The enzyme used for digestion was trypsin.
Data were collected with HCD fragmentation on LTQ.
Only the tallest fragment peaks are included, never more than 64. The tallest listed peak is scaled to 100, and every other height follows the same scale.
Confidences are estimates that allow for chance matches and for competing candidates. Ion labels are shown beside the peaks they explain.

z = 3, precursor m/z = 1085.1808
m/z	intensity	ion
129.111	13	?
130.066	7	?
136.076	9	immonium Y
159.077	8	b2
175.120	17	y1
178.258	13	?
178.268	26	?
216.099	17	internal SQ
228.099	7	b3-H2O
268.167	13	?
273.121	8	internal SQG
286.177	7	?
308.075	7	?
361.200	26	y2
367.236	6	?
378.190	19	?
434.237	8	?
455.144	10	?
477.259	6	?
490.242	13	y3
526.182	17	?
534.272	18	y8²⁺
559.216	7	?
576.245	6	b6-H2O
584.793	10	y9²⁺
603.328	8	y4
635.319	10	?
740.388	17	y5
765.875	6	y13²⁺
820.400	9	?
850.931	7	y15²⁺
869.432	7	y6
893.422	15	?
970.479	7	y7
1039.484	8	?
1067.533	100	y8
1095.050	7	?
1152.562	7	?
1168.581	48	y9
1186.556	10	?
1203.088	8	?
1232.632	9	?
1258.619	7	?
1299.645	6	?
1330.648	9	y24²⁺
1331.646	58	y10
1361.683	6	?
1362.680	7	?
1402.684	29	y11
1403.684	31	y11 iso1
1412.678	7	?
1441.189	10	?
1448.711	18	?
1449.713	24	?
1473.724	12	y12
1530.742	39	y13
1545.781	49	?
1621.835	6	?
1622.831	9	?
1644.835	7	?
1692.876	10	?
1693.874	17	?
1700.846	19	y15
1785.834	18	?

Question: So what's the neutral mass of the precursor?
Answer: The calculation (m/z − 1.00728) × 3 returns 3252.521 Da.

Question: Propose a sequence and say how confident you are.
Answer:
1. GTSQGYGAQTDSWTLGLGAAYTPTEHIEWR 0.99

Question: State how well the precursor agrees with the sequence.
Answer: The m/z calculates to 1085.1777, so the error is +2.9 ppm.

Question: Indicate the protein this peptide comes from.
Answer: Probable outer membrane protein (RHE_CH01812, Q2K981), residues 339 to 368.